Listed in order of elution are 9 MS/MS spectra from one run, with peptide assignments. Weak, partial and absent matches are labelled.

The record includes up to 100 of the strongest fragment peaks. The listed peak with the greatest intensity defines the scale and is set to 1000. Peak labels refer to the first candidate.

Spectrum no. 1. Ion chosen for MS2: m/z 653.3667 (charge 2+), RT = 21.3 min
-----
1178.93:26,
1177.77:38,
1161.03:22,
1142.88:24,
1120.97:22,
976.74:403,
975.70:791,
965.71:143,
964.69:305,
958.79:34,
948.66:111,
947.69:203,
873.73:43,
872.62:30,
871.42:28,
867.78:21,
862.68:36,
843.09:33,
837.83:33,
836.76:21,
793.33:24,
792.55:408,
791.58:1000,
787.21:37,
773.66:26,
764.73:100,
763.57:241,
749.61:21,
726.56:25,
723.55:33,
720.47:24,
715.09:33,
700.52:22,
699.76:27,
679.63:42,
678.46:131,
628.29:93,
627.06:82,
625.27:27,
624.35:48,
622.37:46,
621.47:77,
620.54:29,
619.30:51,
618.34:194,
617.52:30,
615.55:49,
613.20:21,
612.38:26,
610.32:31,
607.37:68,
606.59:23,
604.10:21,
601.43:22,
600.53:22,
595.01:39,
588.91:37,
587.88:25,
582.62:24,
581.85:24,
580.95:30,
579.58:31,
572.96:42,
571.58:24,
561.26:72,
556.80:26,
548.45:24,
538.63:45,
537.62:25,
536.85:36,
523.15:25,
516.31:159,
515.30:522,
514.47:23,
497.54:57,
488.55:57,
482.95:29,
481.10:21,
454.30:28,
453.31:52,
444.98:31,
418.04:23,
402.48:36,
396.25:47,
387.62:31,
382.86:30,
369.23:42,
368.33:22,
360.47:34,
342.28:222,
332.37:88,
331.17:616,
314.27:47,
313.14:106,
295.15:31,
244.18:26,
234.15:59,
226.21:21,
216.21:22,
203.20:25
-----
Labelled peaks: 234.15 = y2 | 331.17 = y3 | 515.30 = y5 | 628.29 = y6 | 964.69 = y10 | 342.28 = b3 | 607.37 = b6 | 678.46 = b7 | 791.58 = b8 | 975.70 = b10 | 216.21 = y2-H2O | 313.14 = y3-H2O | 763.57 = a8 | 947.69 = a10 or y10-NH3 | 516.31 = y5 iso1 | 679.63 = b7 iso1 | 792.55 = b8 iso1 | 965.71 = y10 iso1 | 976.74 = b10 iso1
Interpretation: GQRPPAALP[Oxidation]APSK [0.70]
Observed mass: 1304.719 Da

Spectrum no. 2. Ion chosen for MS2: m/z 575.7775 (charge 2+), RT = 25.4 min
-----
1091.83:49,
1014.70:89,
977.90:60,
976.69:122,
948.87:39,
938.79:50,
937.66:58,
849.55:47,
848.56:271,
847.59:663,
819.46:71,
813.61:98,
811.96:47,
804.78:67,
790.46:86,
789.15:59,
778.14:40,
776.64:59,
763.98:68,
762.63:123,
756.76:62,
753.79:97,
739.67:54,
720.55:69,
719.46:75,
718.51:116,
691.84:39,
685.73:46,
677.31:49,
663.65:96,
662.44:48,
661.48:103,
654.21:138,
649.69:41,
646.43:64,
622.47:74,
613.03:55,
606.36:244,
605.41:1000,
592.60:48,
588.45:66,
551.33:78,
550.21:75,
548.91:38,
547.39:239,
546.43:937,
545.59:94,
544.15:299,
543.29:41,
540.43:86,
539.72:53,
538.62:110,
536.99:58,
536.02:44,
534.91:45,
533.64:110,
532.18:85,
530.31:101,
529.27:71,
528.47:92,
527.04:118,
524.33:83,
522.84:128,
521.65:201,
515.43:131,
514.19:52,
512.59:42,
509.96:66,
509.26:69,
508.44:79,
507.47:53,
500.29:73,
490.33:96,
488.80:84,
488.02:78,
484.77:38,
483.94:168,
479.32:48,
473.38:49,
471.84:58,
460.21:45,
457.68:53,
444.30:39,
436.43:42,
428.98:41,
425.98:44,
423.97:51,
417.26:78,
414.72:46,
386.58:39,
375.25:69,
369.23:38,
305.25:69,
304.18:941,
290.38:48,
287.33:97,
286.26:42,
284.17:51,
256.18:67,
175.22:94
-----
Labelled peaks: none made
Interpretation: unknown
Observed mass: 1149.540 Da

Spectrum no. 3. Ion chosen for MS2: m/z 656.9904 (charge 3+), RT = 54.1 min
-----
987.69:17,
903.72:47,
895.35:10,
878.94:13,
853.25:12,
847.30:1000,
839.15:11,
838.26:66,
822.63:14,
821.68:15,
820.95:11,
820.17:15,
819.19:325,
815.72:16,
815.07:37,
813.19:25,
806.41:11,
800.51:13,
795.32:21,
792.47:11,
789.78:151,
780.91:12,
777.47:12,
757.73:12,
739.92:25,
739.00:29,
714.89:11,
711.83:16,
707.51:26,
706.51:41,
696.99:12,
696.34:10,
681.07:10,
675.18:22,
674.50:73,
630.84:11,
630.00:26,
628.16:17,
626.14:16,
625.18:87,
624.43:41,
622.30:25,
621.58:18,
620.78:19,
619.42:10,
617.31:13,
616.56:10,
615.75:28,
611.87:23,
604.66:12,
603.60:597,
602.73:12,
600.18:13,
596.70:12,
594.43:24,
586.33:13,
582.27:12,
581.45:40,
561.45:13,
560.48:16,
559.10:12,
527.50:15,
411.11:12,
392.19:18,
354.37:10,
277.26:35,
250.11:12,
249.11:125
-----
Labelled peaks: 706.51 = y6 | 625.18 = y11^2 | 674.50 = y12^2 | 739.00 = y13^2 | 789.78 = y14^2 | 847.30 = y15^2 | 277.26 = b2 | 622.30 = b5 | 249.11 = a2 | 594.43 = a5
Interpretation: YIDTEVENAIN[Deamidated]GVKQM[Oxidation]K [0.80]; or YIDTEVENAINGVKQ[Deamidated]M[Oxidation]K [0.10]; or YIDTEVEN[Deamidated]AINGVKQM[Oxidation]K [0.05]
The site of the modification is ambiguous.
Observed mass: 1967.949 Da

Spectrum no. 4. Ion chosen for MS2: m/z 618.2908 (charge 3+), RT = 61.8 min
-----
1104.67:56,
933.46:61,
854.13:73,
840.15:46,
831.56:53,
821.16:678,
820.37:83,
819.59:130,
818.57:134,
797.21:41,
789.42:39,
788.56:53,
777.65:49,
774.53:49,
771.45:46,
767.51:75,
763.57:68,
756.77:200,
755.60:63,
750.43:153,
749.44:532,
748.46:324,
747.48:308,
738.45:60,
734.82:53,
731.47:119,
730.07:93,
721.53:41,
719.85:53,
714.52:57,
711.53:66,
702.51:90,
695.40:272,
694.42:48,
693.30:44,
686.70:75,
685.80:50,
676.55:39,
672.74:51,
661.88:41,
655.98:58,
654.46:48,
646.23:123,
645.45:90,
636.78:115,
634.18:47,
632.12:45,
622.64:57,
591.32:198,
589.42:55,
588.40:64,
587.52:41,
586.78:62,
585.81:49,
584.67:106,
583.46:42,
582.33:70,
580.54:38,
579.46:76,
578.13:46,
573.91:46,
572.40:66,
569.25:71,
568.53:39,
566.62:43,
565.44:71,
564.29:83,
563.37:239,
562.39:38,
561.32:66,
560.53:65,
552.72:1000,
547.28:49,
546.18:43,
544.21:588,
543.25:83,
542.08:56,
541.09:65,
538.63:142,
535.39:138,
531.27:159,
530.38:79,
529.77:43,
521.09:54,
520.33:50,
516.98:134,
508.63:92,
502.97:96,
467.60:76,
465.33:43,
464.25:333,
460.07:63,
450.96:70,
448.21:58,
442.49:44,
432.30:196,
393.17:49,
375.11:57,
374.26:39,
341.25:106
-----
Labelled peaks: none made
Interpretation: unknown
Observed mass: 1851.851 Da

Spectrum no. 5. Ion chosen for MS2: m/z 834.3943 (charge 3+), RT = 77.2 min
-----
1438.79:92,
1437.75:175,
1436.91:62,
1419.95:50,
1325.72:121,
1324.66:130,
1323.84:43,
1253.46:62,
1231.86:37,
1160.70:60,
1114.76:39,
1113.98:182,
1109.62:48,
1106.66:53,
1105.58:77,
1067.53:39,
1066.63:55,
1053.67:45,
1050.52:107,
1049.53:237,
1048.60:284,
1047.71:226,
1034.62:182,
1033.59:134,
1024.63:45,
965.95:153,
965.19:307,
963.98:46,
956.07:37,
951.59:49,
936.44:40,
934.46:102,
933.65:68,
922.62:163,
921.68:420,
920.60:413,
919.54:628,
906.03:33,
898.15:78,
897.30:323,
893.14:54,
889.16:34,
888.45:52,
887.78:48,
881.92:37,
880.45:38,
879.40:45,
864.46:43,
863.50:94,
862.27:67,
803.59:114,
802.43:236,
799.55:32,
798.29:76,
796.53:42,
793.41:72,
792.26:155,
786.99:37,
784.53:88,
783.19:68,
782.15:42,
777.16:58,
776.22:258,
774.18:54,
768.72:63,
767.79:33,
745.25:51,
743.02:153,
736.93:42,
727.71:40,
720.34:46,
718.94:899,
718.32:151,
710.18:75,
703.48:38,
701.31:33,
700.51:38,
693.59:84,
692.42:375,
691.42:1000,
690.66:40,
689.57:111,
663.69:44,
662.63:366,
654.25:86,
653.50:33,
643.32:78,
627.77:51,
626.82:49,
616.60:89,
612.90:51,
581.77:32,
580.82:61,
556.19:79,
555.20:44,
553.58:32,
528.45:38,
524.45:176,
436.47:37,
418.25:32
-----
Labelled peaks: 691.42 = y6 | 919.54 = y8 | 1047.71 = y9 | 524.45 = y9^2 | 1160.70 = y10 | 1231.86 = y11 | 616.60 = y11^2 | 718.32 = y13^2 | 776.22 = y14^2 | 893.14 = y16^2 | 921.68 = y17^2 | 965.19 = y18^2 | 1033.59 = y19^2 | 1113.98 = y20^2 | 743.02 = y20^3 | 792.26 = b14^2 | 906.03 = b16^2 | 418.25 = b3-H2O | 643.32 = b5-NH3 | 863.50 = b7-NH3 | 934.46 = b8-NH3 | 1048.60 = b9-H2O | 802.43 = y7-H2O or y15-H2O^2 | 692.42 = y6 iso1 | 864.46 = b7-NH3 iso1 | 920.60 = y8 iso1 | 1049.53 = b9-H2O iso1
Interpretation: QFC[Carbamidomethyl]HSGYAN[Deamidated]GFALKVEPSQFGR [0.98]
Cleavages seen: 12 of 21 | Source protein: Vitelline membrane outer layer protein 1 (VMO1, P41366) | Observed mass: 2500.161 Da | Residues the ladder does not order: Q1-F2, Y7-A8, G10-F11, V15-E16, P17-R22

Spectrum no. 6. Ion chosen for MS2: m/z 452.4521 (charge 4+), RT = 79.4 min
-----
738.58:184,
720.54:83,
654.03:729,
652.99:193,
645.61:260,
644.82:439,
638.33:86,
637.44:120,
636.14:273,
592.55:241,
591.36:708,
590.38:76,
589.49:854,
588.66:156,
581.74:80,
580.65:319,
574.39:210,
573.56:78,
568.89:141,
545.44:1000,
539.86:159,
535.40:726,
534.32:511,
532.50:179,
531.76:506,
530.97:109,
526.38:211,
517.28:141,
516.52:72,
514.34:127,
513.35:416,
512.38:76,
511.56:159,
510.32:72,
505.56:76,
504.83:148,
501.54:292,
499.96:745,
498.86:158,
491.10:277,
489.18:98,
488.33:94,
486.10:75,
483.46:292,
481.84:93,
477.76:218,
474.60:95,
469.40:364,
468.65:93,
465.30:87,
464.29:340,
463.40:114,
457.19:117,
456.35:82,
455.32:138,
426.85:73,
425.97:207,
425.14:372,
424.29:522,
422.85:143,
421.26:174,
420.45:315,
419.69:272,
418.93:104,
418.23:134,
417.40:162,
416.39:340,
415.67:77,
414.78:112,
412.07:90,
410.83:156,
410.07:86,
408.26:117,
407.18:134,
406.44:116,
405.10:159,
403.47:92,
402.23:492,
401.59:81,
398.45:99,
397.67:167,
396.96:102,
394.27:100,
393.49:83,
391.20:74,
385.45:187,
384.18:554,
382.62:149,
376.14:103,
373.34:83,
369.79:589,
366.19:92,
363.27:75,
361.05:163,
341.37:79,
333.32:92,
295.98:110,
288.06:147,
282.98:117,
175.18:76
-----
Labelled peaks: none made
Interpretation: no reliable match
Observed mass: 1805.779 Da

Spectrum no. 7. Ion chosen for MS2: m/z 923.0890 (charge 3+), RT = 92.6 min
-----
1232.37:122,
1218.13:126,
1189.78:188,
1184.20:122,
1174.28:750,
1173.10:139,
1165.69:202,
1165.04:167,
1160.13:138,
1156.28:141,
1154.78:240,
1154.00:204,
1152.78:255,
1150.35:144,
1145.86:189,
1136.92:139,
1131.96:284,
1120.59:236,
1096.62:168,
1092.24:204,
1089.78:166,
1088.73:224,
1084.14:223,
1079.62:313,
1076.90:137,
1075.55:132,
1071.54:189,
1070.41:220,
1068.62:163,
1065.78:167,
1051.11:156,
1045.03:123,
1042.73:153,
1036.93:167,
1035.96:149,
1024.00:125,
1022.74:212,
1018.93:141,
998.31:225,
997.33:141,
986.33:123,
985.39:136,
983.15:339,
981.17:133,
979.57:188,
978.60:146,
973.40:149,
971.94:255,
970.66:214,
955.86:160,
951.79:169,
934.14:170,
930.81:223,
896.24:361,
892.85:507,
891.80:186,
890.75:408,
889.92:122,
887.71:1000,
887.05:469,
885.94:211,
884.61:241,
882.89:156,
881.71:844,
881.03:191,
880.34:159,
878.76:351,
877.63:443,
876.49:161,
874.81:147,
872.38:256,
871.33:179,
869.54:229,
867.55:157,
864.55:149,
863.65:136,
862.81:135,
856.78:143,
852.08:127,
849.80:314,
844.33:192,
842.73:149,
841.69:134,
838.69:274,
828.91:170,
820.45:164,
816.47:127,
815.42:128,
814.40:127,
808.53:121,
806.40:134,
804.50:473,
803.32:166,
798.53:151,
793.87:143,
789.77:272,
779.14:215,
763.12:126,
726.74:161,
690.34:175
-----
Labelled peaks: 690.34 = y6 | 804.50 = y7 | 814.40 = y14^2 | 979.57 = y17^2 | 1088.73 = y18^2 | 1174.28 = y20^2 | 808.53 = b14^2 | 852.08 = b15^2 | 1189.78 = b21^2 | 849.80 = y15^2 or y22^3
Interpretation: GYSLGNW[Dioxidation]VC[Carbamidomethyl]AAKFESNFNTQATNR [0.85]
Cleavages seen: 9 of 23 | Source protein: Lysozyme C (LYZ, P00698) | Observed mass: 2766.245 Da | Residues the ladder does not order: G1-L4, G5-N6, V8-A10, A11-E14, N16-F17, T19-A21, T22-R24

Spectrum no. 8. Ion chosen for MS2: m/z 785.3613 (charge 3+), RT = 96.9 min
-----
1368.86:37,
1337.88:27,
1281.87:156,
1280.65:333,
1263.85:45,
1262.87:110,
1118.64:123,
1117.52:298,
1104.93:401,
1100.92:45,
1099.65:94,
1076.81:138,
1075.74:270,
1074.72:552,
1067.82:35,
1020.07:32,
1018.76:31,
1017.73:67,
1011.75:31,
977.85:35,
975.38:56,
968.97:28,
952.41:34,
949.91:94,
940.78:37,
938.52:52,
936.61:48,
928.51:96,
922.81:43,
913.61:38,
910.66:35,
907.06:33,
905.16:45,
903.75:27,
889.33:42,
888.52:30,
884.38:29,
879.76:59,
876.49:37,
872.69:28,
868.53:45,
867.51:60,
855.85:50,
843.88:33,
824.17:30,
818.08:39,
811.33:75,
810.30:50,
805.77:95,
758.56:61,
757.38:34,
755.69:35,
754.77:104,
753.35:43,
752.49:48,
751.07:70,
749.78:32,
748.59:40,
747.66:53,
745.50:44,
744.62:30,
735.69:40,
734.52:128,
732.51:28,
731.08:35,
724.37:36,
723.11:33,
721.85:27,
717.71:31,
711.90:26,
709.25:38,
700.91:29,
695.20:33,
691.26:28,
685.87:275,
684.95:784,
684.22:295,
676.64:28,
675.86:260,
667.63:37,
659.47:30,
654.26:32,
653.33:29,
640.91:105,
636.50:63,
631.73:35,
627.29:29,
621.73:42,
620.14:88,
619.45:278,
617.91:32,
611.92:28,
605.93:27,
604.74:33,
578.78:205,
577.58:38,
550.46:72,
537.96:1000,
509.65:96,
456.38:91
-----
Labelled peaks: 456.38 = y4 | 619.45 = y5 | 734.52 = y6 | 1074.72 = y9 | 537.96 = y9^2 | 700.91 = y11^2 | 867.51 = b8 | 1117.52 = b10 | 1280.65 = b11 | 640.91 = b11^2 | 949.91 = b16^2 | 1104.93 = b19^2 | 1099.65 = b10-H2O | 735.69 = y6 iso1 | 1075.74 = y9 iso1 | 1118.64 = b10 iso1
Interpretation: IATDESYSSYYPD[Carbamidomethyl]ADYPLVK [0.35]
Observed mass: 2353.062 Da

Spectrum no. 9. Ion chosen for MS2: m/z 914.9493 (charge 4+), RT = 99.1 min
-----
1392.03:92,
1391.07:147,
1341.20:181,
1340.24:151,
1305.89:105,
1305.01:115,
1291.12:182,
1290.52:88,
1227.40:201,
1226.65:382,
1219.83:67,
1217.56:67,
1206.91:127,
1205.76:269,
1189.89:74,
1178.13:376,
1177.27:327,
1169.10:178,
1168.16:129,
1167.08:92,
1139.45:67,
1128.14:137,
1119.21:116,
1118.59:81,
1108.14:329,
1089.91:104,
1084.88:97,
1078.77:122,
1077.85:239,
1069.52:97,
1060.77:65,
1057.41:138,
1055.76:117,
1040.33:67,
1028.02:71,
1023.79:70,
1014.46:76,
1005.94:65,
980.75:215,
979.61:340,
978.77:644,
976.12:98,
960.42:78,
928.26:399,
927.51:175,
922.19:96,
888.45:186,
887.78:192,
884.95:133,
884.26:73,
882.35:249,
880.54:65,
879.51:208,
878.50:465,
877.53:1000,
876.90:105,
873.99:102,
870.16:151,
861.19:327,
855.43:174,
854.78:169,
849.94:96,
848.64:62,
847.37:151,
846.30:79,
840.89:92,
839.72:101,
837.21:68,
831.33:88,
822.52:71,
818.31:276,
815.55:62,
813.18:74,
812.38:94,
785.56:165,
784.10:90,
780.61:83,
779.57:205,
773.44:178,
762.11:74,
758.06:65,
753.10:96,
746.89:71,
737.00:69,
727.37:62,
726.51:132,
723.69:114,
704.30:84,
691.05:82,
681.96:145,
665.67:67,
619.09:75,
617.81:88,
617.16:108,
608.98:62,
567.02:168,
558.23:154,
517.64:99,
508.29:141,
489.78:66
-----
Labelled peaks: 665.67 = y5 | 877.53 = y7 | 978.77 = y8 | 1077.85 = y9 | 1205.76 = y10 | 1305.01 = y11 | 567.02 = b11^2 | 691.05 = b13^2 | 726.51 = b14^2 | 762.11 = b15^2 | 1055.76 = b20^2 | 1177.27 = b23^2 | 1226.65 = b24^2 | 861.19 = b25^3 | 1340.24 = b26^2 | 1391.07 = b27^2 | 818.31 = b8 or b24^3 | 878.50 = y7 iso1 | 979.61 = y8 iso1 | 1078.77 = y9 iso1 | 1206.91 = y10 iso1 | 1305.89 = y11 iso1
Interpretation: HSSLNAAHNTVTFAAGLHEC[Trioxidation]GSVVQVTPDTLIYR [0.85]
Cleavages seen: 11 of 33 | Source protein: Zona pellucida sperm-binding protein 3 (ZP3, P79762) | Observed mass: 3655.768 Da | Residues the ladder does not order: H1-V11, T12-F13, G16-C20, G21-V23, P28-D29, T30-R34

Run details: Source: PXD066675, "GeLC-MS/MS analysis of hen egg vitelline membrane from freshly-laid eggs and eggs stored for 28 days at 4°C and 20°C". Species of origin: Gallus gallus. The study asks how the proteome of the hen egg vitelline membrane changes during 28 days of egg storage at 4 °C and at 20 °C. Membranes from freshly laid eggs and from stored eggs were pooled (six pools of four eggs per condition) and analysed by label-free GeLC-MS/MS in technical triplicate. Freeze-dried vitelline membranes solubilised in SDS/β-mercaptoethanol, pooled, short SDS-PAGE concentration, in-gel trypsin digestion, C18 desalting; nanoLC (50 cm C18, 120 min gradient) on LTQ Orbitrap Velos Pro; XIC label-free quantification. Sample details: strain: Lohmann Tradition laying hens; material: egg vitelline membrane; time: 28 days storage; treatment: storage at 4 °C. Digestion protease: trypsin. Instrument of acquisition: LTQ Orbitrap Velos. The fragment scans are low resolution (about ±0.5 m/z).